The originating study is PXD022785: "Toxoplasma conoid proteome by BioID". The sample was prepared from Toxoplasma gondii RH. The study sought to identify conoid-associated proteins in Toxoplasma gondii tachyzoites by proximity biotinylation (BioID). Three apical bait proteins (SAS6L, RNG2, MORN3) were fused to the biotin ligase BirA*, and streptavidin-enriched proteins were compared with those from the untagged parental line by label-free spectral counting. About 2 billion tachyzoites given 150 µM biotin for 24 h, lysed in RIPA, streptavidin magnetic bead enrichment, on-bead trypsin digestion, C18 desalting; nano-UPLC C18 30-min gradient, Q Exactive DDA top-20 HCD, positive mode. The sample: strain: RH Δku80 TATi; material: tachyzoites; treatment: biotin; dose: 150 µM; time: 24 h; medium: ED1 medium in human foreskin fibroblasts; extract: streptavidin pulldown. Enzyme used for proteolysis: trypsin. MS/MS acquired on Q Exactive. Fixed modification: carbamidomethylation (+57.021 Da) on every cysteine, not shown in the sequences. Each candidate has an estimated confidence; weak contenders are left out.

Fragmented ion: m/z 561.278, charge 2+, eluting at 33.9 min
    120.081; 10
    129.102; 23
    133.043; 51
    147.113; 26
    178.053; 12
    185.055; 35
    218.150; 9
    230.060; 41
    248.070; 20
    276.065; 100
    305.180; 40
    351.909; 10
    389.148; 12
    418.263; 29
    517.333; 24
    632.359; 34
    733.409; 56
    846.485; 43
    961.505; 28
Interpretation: CDLTDVLSAK, 99%
Formula: C46H80N12O18S; Calculated mass: 1120.5434 Da; Bond coverage: 9 of 9; Precursor neutral mass: 1120.541 Da; Order not fixed by the main ion series: none
Fragment assignments: 129.102 y1-H2O, 133.043 a1, 147.113 y1, 218.150 y2, 248.070 a2, 276.065 b2, 305.180 y3, 389.148 b3, 418.263 y4, 517.333 y5, 632.359 y6, 733.409 y7, 846.485 y8, 961.505 y9